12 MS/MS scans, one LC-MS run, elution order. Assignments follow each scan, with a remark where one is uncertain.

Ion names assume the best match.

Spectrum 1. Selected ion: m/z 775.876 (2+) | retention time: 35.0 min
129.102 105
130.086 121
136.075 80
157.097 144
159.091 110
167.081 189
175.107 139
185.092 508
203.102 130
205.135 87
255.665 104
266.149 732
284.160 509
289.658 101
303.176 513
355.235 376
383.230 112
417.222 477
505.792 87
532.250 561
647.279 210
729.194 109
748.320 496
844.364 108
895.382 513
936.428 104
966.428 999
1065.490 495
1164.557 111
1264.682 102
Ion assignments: 303.176 is y2 +QR | 417.222 is y3 +N | 532.250 is y4 +D | 647.279 is y5 +N(+0.98) | 748.320 is y6 +T | 895.382 is y7 +F | 966.428 is y8 +A | 1065.490 is y9 +V | 1164.557 is y10 +V | 203.102 is b2 +TT | 185.092 is b2-H2O | 175.107 is a2 | 266.149 is int(PSV-H2O) | 284.160 is int(PSV) | 383.230 is int(PSVV)
Hits:
* TTPSVVAFTN(+0.98)DNQR | 80%
* TTPSVVAFTNDN(+0.98)QR | 15%
The peaks do not settle the modification site.

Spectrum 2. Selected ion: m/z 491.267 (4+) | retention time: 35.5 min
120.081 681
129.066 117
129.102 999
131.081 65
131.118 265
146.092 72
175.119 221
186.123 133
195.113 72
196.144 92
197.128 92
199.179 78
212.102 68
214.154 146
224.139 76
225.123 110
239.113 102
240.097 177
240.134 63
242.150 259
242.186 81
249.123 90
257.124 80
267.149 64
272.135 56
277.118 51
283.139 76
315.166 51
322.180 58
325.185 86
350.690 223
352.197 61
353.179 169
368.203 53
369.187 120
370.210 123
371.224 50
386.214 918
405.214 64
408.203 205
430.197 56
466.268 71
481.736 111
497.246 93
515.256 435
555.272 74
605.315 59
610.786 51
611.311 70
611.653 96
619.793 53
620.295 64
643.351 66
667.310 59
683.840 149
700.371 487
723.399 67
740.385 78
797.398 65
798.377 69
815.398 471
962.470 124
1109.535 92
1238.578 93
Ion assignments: 175.119 is y1 +R | 386.214 is y3 +PN | 515.256 is y4 +E | 643.351 is y5 +K | 322.180 is y5^2 | 700.371 is y6 +G | 350.690 is y6^2 | 815.398 is y7 +N(+0.98) | 408.203 is y7^2 | 962.470 is y8 +F | 481.736 is y8^2 | 1109.535 is y9 +F | 555.272 is y9^2 | 1238.578 is y10 +E | 619.793 is y10^2 | 683.840 is y11^2 +K | 740.385 is y12^2 +I | 242.150 is b2 +IQ | 370.210 is b3 +Q | 272.135 is y2-NH3 | 368.203 is y3-H2O | 369.187 is y3-NH3 | 497.246 is y4-H2O | 798.377 is y7-NH3 | 610.786 is y10-H2O^2 | 224.139 is b2-H2O | 225.123 is b2-NH3 | 352.197 is b3-H2O | 353.179 is b3-NH3 | 466.268 is b4-NH3 | 214.154 is a2 | 186.123 is int(GK) | 212.102 is int(PN) | 242.186 is int(IK) | 249.123 is int(EF-CO) | 257.124 is int(QQ) | 277.118 is int(EF) | 315.166 is int(GKE) | 405.214 is int(KEF) | 120.081 is Imm-F | 620.295 is y10^2 isotope
Hits:
* IQQIIKEFFN(+0.98)GKEPNR | 98%

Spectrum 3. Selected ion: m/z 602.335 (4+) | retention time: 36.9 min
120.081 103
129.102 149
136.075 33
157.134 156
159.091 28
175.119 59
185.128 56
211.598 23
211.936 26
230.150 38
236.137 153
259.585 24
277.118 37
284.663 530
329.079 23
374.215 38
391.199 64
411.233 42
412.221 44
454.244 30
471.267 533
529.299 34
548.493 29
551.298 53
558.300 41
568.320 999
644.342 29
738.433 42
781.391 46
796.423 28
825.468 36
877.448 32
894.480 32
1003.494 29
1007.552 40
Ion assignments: 175.119 is y1 +R | 374.215 is y3 +AQ | 471.267 is y4 +P | 236.137 is y4^2 | 568.320 is y5 +P | 284.663 is y5^2 | 738.433 is y7 +GI | 825.468 is y8 +S | 185.128 is b2 +AL | 529.299 is b5 +TKD | 781.391 is b7 +N(+0.98)H | 391.199 is b7^2 | 894.480 is b8 +L | 1007.552 is b9 +L | 454.244 is y4-NH3 | 551.298 is y5-NH3 | 877.448 is b8-NH3 | 157.134 is a2 | 230.150 is int(TK) | 277.118 is int(FE) | 120.081 is Imm-F
Hits:
* ALTKDN(+0.98)HLLGKFELSGIPPAQR | 95%

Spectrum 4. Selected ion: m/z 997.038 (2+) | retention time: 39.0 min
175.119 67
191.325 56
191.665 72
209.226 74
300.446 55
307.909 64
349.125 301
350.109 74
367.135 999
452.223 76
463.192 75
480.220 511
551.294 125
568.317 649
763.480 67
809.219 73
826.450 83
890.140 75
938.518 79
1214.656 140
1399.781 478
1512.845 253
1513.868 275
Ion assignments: 175.119 is y1 +R | 568.317 is y5 | 1214.656 is y11 | 1399.781 is y13 +GK | 1512.845 is y14 +L | 367.135 is b3 +DNH | 480.220 is b4 +L | 551.294 is y5-NH3 | 349.125 is b3-H2O | 350.109 is b3-NH3 | 463.192 is b4-NH3 | 452.223 is a4
Hits:
* DNHLLGKFELSGIPPAQR as its M+1 isotope | 90%

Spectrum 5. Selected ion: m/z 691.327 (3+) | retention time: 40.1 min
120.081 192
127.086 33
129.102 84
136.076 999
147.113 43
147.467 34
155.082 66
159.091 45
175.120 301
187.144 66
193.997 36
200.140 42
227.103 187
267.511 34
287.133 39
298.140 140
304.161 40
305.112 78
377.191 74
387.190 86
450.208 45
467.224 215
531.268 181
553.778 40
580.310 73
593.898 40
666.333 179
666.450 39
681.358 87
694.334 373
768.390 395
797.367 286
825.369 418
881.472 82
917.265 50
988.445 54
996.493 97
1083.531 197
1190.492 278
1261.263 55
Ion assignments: 175.120 is y1 +R | 304.161 is y2 +E | 467.224 is y3 +Y | 580.310 is y4 +I | 681.358 is y5 +T | 768.390 is y6 +S | 881.472 is y7 +L | 996.493 is y8 +D | 1083.531 is y9 +S | 377.191 is b3 +RGY | 531.268 is b5 +PG | 694.334 is b6 +Y | 825.369 is b7 +M | 988.445 is b8 +Y | 1190.492 is b10 +SD | 287.133 is y2-NH3 | 666.333 is a6 | 127.086 is int(PG-CO) | 155.082 is int(PG) | 136.076 is Imm-Y
Hits:
* RGYPGYMYSDLSTIYER as its M+1 isotope | 99%

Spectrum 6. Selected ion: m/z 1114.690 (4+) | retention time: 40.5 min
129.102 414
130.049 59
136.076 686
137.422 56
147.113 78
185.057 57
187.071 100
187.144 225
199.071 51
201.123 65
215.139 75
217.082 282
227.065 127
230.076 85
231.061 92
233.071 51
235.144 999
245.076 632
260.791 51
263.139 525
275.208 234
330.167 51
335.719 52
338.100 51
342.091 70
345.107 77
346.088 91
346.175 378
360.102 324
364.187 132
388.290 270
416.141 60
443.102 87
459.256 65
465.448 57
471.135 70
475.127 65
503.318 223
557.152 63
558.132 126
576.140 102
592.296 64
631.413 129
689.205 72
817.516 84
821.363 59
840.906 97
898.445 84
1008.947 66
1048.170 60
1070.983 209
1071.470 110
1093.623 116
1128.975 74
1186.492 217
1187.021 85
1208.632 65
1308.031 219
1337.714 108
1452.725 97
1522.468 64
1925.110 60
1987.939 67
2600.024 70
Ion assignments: 147.113 is y1 +K | 275.208 is y2 +K | 388.290 is y3 +I | 503.318 is y4 +D | 631.413 is y5 +K | 817.516 is y7 +SV | 1093.623 is y9 +EF | 1208.632 is y10 +D | 1337.714 is y11 +E | 1452.725 is y12 +D | 840.906 is y14^2 +DL | 898.445 is y15^2 +D | 1070.983 is y18^2 +DDD | 1308.031 is y22^2 | 263.139 is b2 +YV | 364.187 is b3 +T | 592.296 is b5 +ID | 821.363 is b7 +ND | 129.102 is y1-H2O | 346.175 is b3-H2O | 459.256 is b4-H2O | 235.144 is a2 | 187.071 is int(DA) | 187.144 is int(TI-CO) | 201.123 is int(VT) | 215.139 is int(TI) | 217.082 is int(DE-CO) | 227.065 is int(DE-H2O) | 230.076 is int(DN) | 231.061 is int(DD) | 245.076 is int(DE) | 330.167 is int(TID) | 342.091 is int(DED-H2O) | 346.088 is int(DDD) | 360.102 is int(DED) | 416.141 is int(DNDA) | 475.127 is int(DEDD) | 136.076 is Imm-Y
Hits:
* YVTIDNDDDNDADEDEDEDDDDDDDLDEDEFSVKDIKK as its M+2 isotope | 85%
* none of these | 15%

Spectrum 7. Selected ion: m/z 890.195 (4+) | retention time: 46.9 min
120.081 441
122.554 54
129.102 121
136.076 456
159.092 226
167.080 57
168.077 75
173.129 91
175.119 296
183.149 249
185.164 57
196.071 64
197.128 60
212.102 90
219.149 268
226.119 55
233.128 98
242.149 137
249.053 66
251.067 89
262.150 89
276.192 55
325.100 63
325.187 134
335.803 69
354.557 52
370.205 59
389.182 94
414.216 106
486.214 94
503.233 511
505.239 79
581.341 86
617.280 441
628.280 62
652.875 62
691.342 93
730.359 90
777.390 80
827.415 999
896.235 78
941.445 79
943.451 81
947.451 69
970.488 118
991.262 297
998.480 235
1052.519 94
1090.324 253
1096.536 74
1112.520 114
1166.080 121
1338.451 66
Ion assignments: 175.119 is y1 +R | 503.233 is y4 +PQC | 617.280 is y5 +N | 730.359 is y6 +I | 827.415 is y7 +P | 414.216 is y7^2 | 941.445 is y8 +N | 998.480 is y9 +G | 1112.520 is y10 +N | 691.342 is b7 | 970.488 is b19^2 | 1166.080 is b22^2 +YLD | 486.214 is y4-NH3 | 219.149 is a2 | 212.102 is int(PN) | 226.119 is int(PQ) | 325.187 is int(PNI) | 370.205 is int(SGKP) | 120.081 is Imm-F | 136.076 is Imm-Y
Hits:
* VFN(+0.98)GSGKPIDKGPNILADDYLDINGNPINPQCR as its M+2 isotope | 75%
* VFNGSGKPIDKGPN(+0.98)ILADDYLDINGNPINPQCR as its M+2 isotope | 15%

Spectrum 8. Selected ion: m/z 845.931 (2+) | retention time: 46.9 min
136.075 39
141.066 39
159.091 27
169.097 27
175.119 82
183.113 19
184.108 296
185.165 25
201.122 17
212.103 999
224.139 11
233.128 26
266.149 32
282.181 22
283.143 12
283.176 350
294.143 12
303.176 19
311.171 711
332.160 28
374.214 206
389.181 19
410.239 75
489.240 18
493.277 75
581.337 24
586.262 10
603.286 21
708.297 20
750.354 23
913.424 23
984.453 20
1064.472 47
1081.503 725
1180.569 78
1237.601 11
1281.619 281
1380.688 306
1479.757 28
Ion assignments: 175.119 is y1 +R | 303.176 is y2 +Q | 374.214 is y3 +A | 489.240 is y4 +D | 603.286 is y5 +N | 750.354 is y6 +F | 984.453 is y8 +AY | 1081.503 is y9 +P | 1180.569 is y10 +V | 1281.619 is y11 +T | 1380.688 is y12 +V | 1479.757 is y13 +V | 141.066 is b1 +(+26.02)-N | 212.103 is b2 +A | 311.171 is b3 +V | 410.239 is b4 +V | 586.262 is y5-NH3 | 1064.472 is y9-NH3 | 294.143 is b3-NH3 | 493.277 is b5-H2O | 184.108 is a2 | 283.176 is a3 | 169.097 is int(PA) | 183.113 is int(VT-H2O) | 201.122 is int(VT) | 332.160 is int(PAY) | 708.297 is int(PAYFND) | 136.075 is Imm-Y
Hits:
* (+26.02)-NAVVTVPAYFNDAQR | 85%
* none of these | 15%

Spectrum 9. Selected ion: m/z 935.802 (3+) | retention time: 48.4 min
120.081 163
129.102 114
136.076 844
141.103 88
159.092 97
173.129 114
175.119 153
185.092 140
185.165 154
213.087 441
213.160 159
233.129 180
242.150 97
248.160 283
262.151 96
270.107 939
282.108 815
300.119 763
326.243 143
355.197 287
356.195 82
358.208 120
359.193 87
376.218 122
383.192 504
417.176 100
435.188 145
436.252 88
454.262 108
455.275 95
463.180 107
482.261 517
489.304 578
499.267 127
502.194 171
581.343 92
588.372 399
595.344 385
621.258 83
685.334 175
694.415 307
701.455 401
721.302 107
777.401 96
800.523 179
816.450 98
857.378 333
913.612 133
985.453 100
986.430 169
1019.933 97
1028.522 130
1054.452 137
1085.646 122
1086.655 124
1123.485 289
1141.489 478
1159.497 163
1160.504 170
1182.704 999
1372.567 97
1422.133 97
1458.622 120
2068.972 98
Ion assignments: 248.160 is y2 +TK | 376.218 is y3 +Q | 489.304 is y4 +L | 588.372 is y5 +V | 701.455 is y6 +L | 800.523 is y7 +V | 913.612 is y8 +L | 1085.646 is y10 +GD | 1182.704 is y11 +P | 499.267 is b4 | 685.334 is b6 +GE | 857.378 is b8 +GD | 985.453 is b9 +Q | 1159.497 is b11 +SS | 1458.622 is b14 +PDS | 129.102 is y1-H2O | 358.208 is y3-H2O | 359.193 is y3-NH3 | 1054.452 is b10-H2O | 1141.489 is b11-H2O | 721.302 is b14-NH3^2 | 185.092 is int(SP) | 185.165 is int(LV-CO) | 213.087 is int(PD) | 213.160 is int(LV) | 242.150 is int(LQ) | 270.107 is int(PGD) | 282.108 is int(SPD-H2O) | 300.119 is int(SPD) | 326.243 is int(LVL) | 383.192 is int(PGDL) | 463.180 is int(PDSY) | 482.261 is int(PGDLV) | 595.344 is int(PGDLVL) | 120.081 is Imm-F | 136.076 is Imm-Y | 1086.655 is y10 isotope | 1160.504 is b11 isotope
Hits:
* ITFHGEGDQSSPDSYPGDLVLVLQTK as its M+2 isotope | 99%

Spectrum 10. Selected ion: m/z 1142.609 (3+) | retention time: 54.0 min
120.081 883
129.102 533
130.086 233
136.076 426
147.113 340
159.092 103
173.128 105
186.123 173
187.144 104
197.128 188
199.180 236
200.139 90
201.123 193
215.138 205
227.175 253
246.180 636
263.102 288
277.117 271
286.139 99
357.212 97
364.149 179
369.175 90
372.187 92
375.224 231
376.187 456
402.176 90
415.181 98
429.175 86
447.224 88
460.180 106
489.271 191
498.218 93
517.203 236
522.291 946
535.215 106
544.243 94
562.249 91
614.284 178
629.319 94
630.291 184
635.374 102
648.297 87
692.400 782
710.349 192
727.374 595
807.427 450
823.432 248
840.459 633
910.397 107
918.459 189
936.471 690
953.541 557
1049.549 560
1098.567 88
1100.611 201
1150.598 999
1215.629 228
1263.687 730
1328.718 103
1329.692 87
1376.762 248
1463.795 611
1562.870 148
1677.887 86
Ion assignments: 147.113 is y1 +K | 246.180 is y2 +V | 375.224 is y3 +E | 522.291 is y4 +F | 635.374 is y5 +I | 692.400 is y6 +G | 807.427 is y7 +D | 936.471 is y8 +E | 1049.549 is y9 +L | 1150.598 is y10 +T | 1263.687 is y11 +L | 1376.762 is y12 +L | 1463.795 is y13 +S | 1562.870 is y14 +V | 1677.887 is y15 +D | 186.123 is b2 +GK | 372.187 is b4 +GE | 614.284 is b6 +QN | 727.374 is b7 +I | 840.459 is b8 +L | 953.541 is b9 +I | 1100.611 is b10 +F | 1215.629 is b11 +D | 1328.718 is b12 +L | 129.102 is y1-H2O | 130.086 is y1-NH3 | 357.212 is y3-H2O | 918.459 is y8-H2O | 710.349 is b7-NH3 | 823.432 is b8-NH3 | 173.128 is int(SL-CO) | 187.144 is int(LT-CO) | 197.128 is int(LT-H2O) | 199.180 is int(IL-CO) | 201.123 is int(SL) | 215.138 is int(LT) | 227.175 is int(IL) | 263.102 is int(FD) | 277.117 is int(FE) | 286.139 is int(DLG) | 364.149 is int(TFD) | 376.187 is int(IFD) | 415.181 is int(LEDG) | 429.175 is int(GEQN) | 447.224 is int(GIFE) | 489.271 is int(LIFD) | 120.081 is Imm-F
Hits:
* GKGEQNILIFDLGGGTFDVSLLTLEDGIFEVK as its M+1 isotope | 90%

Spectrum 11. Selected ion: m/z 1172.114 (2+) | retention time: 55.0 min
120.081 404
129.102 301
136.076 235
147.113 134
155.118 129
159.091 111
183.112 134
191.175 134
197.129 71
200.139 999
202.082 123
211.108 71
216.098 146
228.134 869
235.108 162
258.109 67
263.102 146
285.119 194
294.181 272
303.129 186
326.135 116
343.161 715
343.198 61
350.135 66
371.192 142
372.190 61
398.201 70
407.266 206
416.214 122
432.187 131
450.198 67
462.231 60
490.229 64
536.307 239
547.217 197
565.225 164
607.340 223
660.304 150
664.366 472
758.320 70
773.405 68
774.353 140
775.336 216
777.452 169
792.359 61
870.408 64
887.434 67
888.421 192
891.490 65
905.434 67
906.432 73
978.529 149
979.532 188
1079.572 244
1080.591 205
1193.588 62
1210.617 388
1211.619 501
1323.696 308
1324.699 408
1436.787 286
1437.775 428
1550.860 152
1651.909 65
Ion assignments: 147.113 is y1 +K | 294.181 is y2 +F | 407.266 is y3 +L | 536.307 is y4 +E | 607.340 is y5 +A | 664.366 is y6 +G | 777.452 is y7 +L | 891.490 is y8 +N | 978.529 is y9 +S | 1079.572 is y10 +T | 1210.617 is y11 +M | 1323.696 is y12 +I | 1436.787 is y13 +I | 228.134 is b2 +NI | 343.161 is b3 +D | 490.229 is b4 +F | 792.359 is b7 +SNT | 905.434 is b8 +I | 129.102 is y1-H2O | 1193.588 is y11-NH3 | 211.108 is b2-NH3 | 326.135 is b3-NH3 | 887.434 is b8-H2O | 200.139 is a2 | 462.231 is a4 | 202.082 is int(SN) | 216.098 is int(NT) | 235.108 is int(FS) | 258.109 is int(GAE) | 263.102 is int(DF) | 285.119 is int(SNT-H2O) | 303.129 is int(SNT) | 350.135 is int(DFS) | 371.192 is int(LGAE) | 372.190 is int(SNLG) | 416.214 is int(SNTI) | 450.198 is int(FSNT) | 120.081 is Imm-F | 906.432 is b8 isotope | 979.532 is y9 isotope | 1211.619 is y11 isotope | 1324.699 is y12 isotope
Hits:
* NIDFSNTIIIMTSNLGAELFK as its M+2 isotope | 99%

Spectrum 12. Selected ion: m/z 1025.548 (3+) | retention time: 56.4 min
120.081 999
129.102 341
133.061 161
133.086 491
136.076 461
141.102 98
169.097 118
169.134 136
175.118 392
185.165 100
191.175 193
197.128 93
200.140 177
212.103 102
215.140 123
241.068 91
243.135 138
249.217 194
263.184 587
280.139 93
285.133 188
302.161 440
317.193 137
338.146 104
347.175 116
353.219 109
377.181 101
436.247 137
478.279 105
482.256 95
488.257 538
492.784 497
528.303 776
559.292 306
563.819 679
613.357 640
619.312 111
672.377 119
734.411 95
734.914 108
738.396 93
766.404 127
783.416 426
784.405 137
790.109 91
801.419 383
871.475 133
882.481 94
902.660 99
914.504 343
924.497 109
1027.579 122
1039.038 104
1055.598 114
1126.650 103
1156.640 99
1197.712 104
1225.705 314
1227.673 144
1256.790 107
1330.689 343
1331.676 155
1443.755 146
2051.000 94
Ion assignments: 175.118 is y1 +R | 317.193 is y3 +AA | 488.257 is y5 +GN | 559.292 is y6 +A | 672.377 is y7 +L | 801.419 is y8 +E | 914.504 is y9 +L | 1027.579 is y10 +I | 1156.640 is y11 +E | 1227.673 is y12 +A | 1330.689 is y13 +C | 1443.755 is y14 +L | 871.475 is b9 | 436.247 is b9^2 | 492.784 is b10^2 +L | 1055.598 is b11 +A | 528.303 is b11^2 | 1126.650 is b12 +A | 563.819 is b12^2 | 1225.705 is b13 +V | 613.357 is b13^2 | 734.411 is b15^2 +LE | 783.416 is y8-H2O | 784.405 is y8-NH3 | 120.081 is b2-NH3^2 | 1197.712 is a13 | 141.102 is int(AP-CO) | 169.097 is int(AP) | 169.134 is int(PV-CO) | 197.128 is int(PV) | 215.140 is int(LE-CO) | 243.135 is int(LE) | 136.076 is Imm-Y | 734.914 is b15^2 isotope
Hits:
* RVGAGAPVYLAAVLEYLCAEILELAGNAAR as its M+1 isotope | 90%

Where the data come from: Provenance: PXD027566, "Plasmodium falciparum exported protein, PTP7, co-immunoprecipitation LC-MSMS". The sample analysed here came from Plasmodium falciparum 3D7. Conditions of this sample: material: infected red blood cells, mid-trophozoite stage; genotype: PTP7-GFP endogenous tag; treatment: GFP-Trap pull-down of PTP7-GFP; time: mid-trophozoite stage; medium: RPMI 1640 with human serum and AlbuMAX II, human red blood cells; extract: co-immunoprecipitation eluate (GFP-Trap). Proteolysis was carried out with trypsin. The mass spectrometer used for acquisition was Q Exactive HF.